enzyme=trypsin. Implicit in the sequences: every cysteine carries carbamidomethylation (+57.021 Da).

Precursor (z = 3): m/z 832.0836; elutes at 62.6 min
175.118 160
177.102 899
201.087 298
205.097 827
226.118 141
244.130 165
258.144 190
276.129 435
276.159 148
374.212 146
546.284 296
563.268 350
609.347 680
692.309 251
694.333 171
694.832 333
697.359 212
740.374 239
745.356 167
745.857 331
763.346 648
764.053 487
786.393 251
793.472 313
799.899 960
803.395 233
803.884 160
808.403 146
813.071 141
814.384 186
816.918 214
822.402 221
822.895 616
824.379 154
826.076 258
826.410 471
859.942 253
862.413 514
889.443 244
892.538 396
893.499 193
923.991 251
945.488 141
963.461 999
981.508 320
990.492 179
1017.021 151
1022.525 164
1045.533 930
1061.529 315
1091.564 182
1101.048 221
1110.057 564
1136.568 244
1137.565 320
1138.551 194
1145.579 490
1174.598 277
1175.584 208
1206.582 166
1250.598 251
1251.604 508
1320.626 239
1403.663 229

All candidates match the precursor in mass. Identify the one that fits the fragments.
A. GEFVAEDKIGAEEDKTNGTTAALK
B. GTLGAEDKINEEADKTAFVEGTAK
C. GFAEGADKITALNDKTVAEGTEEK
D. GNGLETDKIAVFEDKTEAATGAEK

C = GFAEGADKITALNDKTVAEGTEEK.

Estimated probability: 99%
Annotated peaks:
276.159 → y2
563.268 → y5
692.309 → y6
763.346 → y7
862.413 → y8
963.461 → y9
1091.564 → y10
546.284 → y10^2
1206.582 → y11
1320.626 → y12
803.395 → y15^2
859.942 → y16^2
923.991 → y17^2
981.508 → y18^2
1017.021 → y19^2
740.374 → y21^3
1145.579 → y22^2
764.053 → y22^3
813.071 → y23^3
205.097 → b2
276.129 → b3
889.443 → b9
990.492 → b10
1061.529 → b11
1174.598 → b12
1403.663 → b14
816.918 → b16^2
1045.533 → b21^2
1110.057 → b22^2
258.144 → y2-H2O
1136.568 → y22-H2O^2
808.403 → b16-NH3^2
1101.048 → b22-H2O^2
177.102 → a2
826.076 → precursor-H2O^3
826.410 → precursor-NH3^3
201.087 → int AE
244.130 → int DK